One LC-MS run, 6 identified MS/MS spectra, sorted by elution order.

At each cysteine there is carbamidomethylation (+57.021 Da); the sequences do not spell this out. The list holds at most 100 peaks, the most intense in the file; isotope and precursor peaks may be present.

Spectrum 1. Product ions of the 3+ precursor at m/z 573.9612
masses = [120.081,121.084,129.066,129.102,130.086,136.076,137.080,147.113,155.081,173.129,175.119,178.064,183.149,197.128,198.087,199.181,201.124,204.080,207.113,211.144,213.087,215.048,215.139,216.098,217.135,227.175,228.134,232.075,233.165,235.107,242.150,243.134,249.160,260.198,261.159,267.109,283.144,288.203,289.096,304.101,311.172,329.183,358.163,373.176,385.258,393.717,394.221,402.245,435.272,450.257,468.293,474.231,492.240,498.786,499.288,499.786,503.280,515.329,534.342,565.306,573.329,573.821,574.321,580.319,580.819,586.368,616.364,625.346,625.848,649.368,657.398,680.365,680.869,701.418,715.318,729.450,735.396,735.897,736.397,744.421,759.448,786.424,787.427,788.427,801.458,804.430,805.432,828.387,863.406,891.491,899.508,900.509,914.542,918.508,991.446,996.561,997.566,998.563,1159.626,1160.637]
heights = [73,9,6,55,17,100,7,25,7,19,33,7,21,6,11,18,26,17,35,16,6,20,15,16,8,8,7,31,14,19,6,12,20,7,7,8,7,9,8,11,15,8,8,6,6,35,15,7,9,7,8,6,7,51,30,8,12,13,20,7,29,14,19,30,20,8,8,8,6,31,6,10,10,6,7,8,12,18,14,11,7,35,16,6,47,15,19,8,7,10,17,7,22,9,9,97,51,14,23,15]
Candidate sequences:
1. ACQSIYPLHDVFIR at M+1, 99%
Modifications: only the fixed ones
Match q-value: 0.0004
Neutral mass: 1718.862 Da (M+1 peak)
Ion assignments: {"120.08": "immonium F", "121.08": "immonium F 13C", "136.08": "immonium Y", "137.08": "immonium Y 13C", "173.13": "int SI-CO", "175.12": "y1", "183.15": "int PL-CO", "198.09": "int QS-H2O", "201.12": "int SI", "204.08": "a2", "211.14": "int PL", "216.10": "int QS", "232.08": "b2", "233.17": "int FI-CO", "261.16": "int FI", "288.20": "y2", "289.10": "int CQ", "311.17": "int QSI-H2O", "329.18": "int QSI", "393.72": "y6++", "394.22": "y6++ 13C", "435.27": "y3", "450.26": "y7++", "498.79": "y8++", "499.29": "y8++ 13C", "499.79": "y8++ 13C2", "534.34": "y4", "580.32": "y9++", "580.82": "y9++ 13C", "649.37": "y5", "735.40": "y12-H2O++", "735.90": "y12-NH3++", "736.40": "y12-NH3++ 13C", "786.42": "y6", "787.43": "y6 13C", "788.43": "y6 13C2", "899.51": "y7", "900.51": "y7 13C", "996.56": "y8", "997.57": "y8 13C", "998.56": "y8 13C2", "1159.63": "y9", "1160.64": "y9 13C"}

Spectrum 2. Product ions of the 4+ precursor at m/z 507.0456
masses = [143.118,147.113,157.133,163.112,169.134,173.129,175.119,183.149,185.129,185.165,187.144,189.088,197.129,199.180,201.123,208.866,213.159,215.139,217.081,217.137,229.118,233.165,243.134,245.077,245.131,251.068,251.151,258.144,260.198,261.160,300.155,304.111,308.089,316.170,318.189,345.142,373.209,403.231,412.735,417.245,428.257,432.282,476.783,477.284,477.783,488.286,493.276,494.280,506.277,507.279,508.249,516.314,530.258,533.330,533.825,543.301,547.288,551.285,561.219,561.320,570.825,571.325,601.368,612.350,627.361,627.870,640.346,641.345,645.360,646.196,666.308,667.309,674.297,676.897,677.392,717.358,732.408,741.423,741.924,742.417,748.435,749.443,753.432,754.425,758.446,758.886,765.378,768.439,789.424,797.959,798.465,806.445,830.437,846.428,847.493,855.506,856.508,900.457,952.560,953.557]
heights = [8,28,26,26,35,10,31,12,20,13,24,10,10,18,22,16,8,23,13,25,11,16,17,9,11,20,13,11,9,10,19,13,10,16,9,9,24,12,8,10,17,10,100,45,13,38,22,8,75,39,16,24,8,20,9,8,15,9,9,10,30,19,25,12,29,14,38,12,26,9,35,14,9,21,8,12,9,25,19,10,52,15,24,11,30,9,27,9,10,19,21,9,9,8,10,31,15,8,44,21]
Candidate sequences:
1. LMALLEVISGERLPKPEK at M+2, 99%
Modifications: none
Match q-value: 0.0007
Neutral mass: 2024.153 Da (M+2 peak)
Ion assignments: {"147.11": "y1", "217.14": "a2", "245.13": "b2", "251.15": "y4++", "258.14": "y2-H2O", "316.17": "b3", "373.21": "y3", "570.83": "y10++", "571.33": "y10++ 13C", "627.36": "y11++", "676.90": "y12++", "732.41": "y13-H2O++", "741.42": "y13++", "741.92": "y13++ 13C", "753.43": "b14-NH3++", "797.96": "y14++", "798.47": "y14++ 13C", "952.56": "b9-H2O", "953.56": "b9-H2O 13C"}

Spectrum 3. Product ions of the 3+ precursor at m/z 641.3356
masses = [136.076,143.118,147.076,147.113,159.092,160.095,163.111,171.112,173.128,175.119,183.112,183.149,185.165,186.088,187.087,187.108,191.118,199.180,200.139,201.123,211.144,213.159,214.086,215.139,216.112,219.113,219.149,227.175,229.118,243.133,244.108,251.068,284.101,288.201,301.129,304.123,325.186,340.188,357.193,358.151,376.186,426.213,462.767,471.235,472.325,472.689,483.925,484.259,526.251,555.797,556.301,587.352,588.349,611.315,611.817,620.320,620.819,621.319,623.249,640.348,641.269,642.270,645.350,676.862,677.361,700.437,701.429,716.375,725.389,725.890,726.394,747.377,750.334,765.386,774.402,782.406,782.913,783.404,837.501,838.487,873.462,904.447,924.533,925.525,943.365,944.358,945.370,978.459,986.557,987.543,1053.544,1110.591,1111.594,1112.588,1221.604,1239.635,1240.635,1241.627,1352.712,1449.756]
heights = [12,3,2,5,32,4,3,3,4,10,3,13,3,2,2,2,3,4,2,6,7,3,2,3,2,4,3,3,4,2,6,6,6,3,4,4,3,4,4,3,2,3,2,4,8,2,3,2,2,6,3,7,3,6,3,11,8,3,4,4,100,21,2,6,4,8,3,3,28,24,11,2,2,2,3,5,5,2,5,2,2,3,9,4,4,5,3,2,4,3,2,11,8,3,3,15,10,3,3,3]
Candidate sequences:
1. LGWNPIEGESHLDALLR at M+2, 98%
Modifications: none
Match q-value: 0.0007
Neutral mass: 1920.985 Da (M+2 peak)
Ion assignments: {"143.12": "a2", "159.09": "immonium W", "160.10": "immonium W 13C", "171.11": "b2", "175.12": "y1", "183.15": "int PI-CO", "199.18": "int LL-CO", "201.12": "int LD-CO", "211.14": "int PI", "215.14": "int IE-CO", "216.11": "int GW-CO", "227.18": "int LL", "229.12": "int LD", "243.13": "int IE", "244.11": "int GW", "288.20": "y2", "301.13": "int WN", "325.19": "int NPI", "340.19": "int PIE", "357.19": "b3", "358.15": "int GWN", "462.77": "y8++", "471.24": "b4", "472.33": "y4", "526.25": "int PIEGE", "555.80": "y10++", "556.30": "y10++ 13C", "587.35": "y5", "611.32": "y11-H2O++", "611.82": "y11-H2O++ 13C", "620.32": "y11++", "620.82": "y11++ 13C", "621.32": "y11++ 13C2", "676.86": "y12++", "677.36": "y12++ 13C", "700.44": "y6", "716.38": "y13-H2O++", "725.39": "y13++", "725.89": "y13++ 13C", "726.39": "y13++ 13C2", "782.41": "y14++", "782.91": "y14++ 13C", "837.50": "y7", "924.53": "y8", "978.46": "b9-H2O", "1110.59": "y10", "1111.59": "y10 13C", "1112.59": "y10 13C2", "1239.64": "y11", "1240.64": "y11 13C", "1352.71": "y12", "1449.76": "y13"}

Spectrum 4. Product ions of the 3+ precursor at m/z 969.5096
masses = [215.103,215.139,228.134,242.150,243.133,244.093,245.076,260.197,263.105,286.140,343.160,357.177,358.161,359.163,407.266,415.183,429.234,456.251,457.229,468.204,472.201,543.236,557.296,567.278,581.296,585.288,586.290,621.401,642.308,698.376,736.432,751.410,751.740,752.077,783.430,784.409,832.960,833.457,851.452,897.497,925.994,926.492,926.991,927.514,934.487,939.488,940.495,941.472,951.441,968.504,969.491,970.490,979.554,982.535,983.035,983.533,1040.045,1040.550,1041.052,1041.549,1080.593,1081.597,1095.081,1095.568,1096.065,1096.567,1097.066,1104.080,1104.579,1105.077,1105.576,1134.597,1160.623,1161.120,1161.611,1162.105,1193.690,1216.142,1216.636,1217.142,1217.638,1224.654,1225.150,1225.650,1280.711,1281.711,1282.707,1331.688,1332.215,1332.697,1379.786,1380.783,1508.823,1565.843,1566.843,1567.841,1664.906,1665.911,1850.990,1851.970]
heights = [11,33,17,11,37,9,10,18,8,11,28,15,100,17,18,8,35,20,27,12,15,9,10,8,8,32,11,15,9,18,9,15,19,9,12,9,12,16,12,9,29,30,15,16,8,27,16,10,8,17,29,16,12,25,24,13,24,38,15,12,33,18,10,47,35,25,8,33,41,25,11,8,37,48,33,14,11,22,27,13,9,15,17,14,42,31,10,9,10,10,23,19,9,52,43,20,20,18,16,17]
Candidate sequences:
1. LEDVQIQDLGEVGEVSITKDDTLFLK at M+2, 99%
Modifications: none
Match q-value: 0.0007
Neutral mass: 2905.507 Da (M+2 peak)
Ion assignments: {"215.10": "int DV", "215.14": "a2", "228.13": "int VQ", "242.15": "int QI", "243.13": "b2", "244.09": "int QD", "245.08": "int ED", "260.20": "y2", "286.14": "int DLG", "343.16": "int DVQ", "357.18": "int IQD", "358.16": "b3", "359.16": "b3 13C", "407.27": "y3", "415.18": "int DLGE", "429.23": "a4", "457.23": "b4", "472.20": "int EDVQ", "557.30": "a5", "567.28": "b5-H2O", "585.29": "b5", "586.29": "b5 13C", "621.40": "y5", "698.38": "b6", "736.43": "y6", "783.43": "y14++", "832.96": "y15++", "833.46": "y7-H2O", "851.45": "y7", "897.50": "y16++", "925.99": "y17++", "926.49": "y17++ 13C", "926.99": "y17++ 13C2", "941.47": "b8", "979.55": "y8", "982.54": "y18++", "983.04": "y18++ 13C", "983.53": "y18++ 13C2", "1040.05": "y19++", "1040.55": "y19++ 13C", "1041.05": "y19++ 13C2", "1041.55": "y19++ 13C3", "1080.59": "y9", "1081.60": "y9 13C", "1095.08": "y20-H2O++", "1095.57": "y20-NH3++", "1096.07": "y20-NH3++ 13C", "1096.57": "y20-NH3++ 13C2", "1097.07": "y20-NH3++ 13C3", "1104.08": "y20++", "1104.58": "y20++ 13C", "1105.08": "y20++ 13C2", "1105.58": "y20++ 13C3", "1160.62": "y21++", "1161.12": "y21++ 13C", "1193.69": "y10", "1216.14": "y22-NH3++", "1216.64": "y22-NH3++ 13C", "1217.14": "y22-NH3++ 13C2", "1217.64": "y22-NH3++ 13C3", "1224.65": "y22++", "1225.15": "y22++ 13C", "1225.65": "y22++ 13C2", "1280.71": "y11", "1281.71": "y11 13C", "1282.71": "y11 13C2", "1331.69": "y24++", "1379.79": "y12", "1380.78": "y12 13C", "1508.82": "y13", "1565.84": "y14", "1566.84": "y14 13C", "1567.84": "y14 13C2", "1664.91": "y15", "1665.91": "y15 13C", "1850.99": "y17"}

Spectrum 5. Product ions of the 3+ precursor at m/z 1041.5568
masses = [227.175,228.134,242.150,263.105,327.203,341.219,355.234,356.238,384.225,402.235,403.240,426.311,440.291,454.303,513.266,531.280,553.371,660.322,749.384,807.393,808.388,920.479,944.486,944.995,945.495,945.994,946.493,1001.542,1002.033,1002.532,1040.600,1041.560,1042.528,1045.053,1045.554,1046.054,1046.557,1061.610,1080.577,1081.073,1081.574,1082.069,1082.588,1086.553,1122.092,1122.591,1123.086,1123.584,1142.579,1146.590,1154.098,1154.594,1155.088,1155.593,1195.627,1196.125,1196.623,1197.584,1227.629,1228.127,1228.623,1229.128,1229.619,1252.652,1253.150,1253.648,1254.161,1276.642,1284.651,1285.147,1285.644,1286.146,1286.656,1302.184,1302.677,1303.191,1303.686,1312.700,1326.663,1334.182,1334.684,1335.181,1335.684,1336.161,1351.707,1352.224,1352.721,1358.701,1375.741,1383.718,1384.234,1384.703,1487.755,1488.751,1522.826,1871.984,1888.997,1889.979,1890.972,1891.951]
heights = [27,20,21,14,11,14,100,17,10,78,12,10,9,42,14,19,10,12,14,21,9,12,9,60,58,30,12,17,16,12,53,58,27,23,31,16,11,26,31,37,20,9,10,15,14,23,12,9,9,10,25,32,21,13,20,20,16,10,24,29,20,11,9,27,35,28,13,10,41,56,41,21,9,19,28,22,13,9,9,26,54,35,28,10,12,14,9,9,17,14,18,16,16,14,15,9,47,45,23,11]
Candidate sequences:
1. LLQVVNFM(ox)ASLPATERPFGIIFEEPTGK at M+2, 99%
Modifications: oxidation on M8
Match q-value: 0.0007
Neutral mass: 3121.649 Da (M+2 peak)
Ion assignments: {"227.18": "b2", "228.13": "int QV", "242.15": "int LQ", "327.20": "int QVV", "341.22": "int LQV", "355.23": "b3", "356.24": "b3 13C", "384.23": "y4-H2O", "402.24": "y4", "403.24": "y4 13C", "426.31": "a4", "440.29": "int LQVV", "454.30": "b4", "513.27": "y5-H2O", "531.28": "y5", "553.37": "b5", "660.32": "y6", "807.39": "y7", "920.48": "y8", "944.49": "b8-NH3", "945.00": "y17++", "945.50": "y17++ 13C", "945.99": "y17++ 13C2", "946.49": "y17++ 13C3", "1001.54": "y18++", "1045.05": "y19++", "1045.55": "y19++ 13C", "1046.05": "y19++ 13C2", "1046.56": "y19++ 13C3", "1080.58": "y20++", "1081.07": "y20++ 13C", "1081.57": "y20++ 13C2", "1082.07": "y20++ 13C3", "1122.09": "y21-CH4SO++", "1122.59": "y21-CH4SO++ 13C", "1123.09": "y21-CH4SO++ 13C2", "1123.58": "y21-CH4SO++ 13C3", "1154.10": "y21++", "1154.59": "y21++ 13C", "1155.09": "y21++ 13C2", "1155.59": "y21++ 13C3", "1195.63": "y22-CH4SO++", "1196.13": "y22-CH4SO++ 13C", "1196.62": "y22-CH4SO++ 13C2", "1227.63": "y22++", "1228.13": "y22++ 13C", "1228.62": "y22++ 13C2", "1229.13": "y22++ 13C3", "1252.65": "y23-CH4SO++", "1253.15": "y23-CH4SO++ 13C", "1253.65": "y23-CH4SO++ 13C2", "1284.65": "y23++", "1285.15": "y23++ 13C", "1285.64": "y23++ 13C2", "1286.15": "y23++ 13C3", "1302.18": "y24-CH4SO++", "1302.68": "y24-CH4SO++ 13C", "1334.18": "y24++", "1334.68": "y12", "1335.68": "y12 13C", "1351.71": "b24-NH3++", "1383.72": "y25++", "1871.98": "y17-NH3", "1889.00": "y17"}

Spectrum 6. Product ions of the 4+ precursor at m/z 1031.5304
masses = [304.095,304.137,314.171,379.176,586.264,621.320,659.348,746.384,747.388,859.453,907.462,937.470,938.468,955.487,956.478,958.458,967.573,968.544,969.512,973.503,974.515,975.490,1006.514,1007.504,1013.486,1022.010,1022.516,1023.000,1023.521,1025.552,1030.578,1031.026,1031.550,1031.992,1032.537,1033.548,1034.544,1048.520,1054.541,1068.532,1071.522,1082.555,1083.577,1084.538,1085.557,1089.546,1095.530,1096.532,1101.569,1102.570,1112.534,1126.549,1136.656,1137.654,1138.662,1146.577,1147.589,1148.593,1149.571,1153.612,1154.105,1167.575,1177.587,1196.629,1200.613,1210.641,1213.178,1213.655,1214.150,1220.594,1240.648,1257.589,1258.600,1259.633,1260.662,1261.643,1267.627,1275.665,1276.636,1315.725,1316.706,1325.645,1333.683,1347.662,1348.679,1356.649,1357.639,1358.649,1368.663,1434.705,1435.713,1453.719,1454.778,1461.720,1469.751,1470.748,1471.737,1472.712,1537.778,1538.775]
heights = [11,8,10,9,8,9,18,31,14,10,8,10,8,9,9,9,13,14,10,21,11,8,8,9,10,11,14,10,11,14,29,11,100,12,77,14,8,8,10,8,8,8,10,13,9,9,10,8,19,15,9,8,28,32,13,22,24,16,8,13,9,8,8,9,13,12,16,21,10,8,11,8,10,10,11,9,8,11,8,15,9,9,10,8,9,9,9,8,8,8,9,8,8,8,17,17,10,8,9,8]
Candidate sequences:
1. DAYVHPQFIADVIKPLQIEQIMDQEVQNLSGGELQR at M+1, 85%
2. something else, 15%
Modifications: none
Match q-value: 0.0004
Neutral mass: 4122.092 Da (M+1 peak)
Ion assignments: {"586.26": "b5", "659.35": "y6", "746.38": "y7", "747.39": "y7 13C", "859.45": "y8", "955.49": "y9-H2O", "956.48": "y9-NH3", "958.46": "b8", "973.50": "y9", "974.52": "y9 13C", "1071.52": "b9", "1084.54": "y10-NH3", "1101.57": "y10", "1102.57": "y10 13C", "1149.57": "y20-NH3++", "1153.61": "b20++", "1154.11": "b20++ 13C", "1200.61": "y11", "1257.59": "b11", "1258.60": "b11 13C", "1275.67": "b22++", "1356.65": "b12", "1461.72": "b25++", "1469.75": "b13", "1470.75": "b13 13C"}

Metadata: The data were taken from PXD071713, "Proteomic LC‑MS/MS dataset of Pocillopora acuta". The sample was taken from Pocillopora acuta. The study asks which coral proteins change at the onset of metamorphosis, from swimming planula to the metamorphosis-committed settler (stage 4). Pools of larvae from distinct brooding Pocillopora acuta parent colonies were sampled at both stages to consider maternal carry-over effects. Sample conditions: material: whole larvae (pool of 10); time: stage 4 settler. The protease used was trypsin. Instrument used: Q Exactive HF. Fragmentation used: HCD.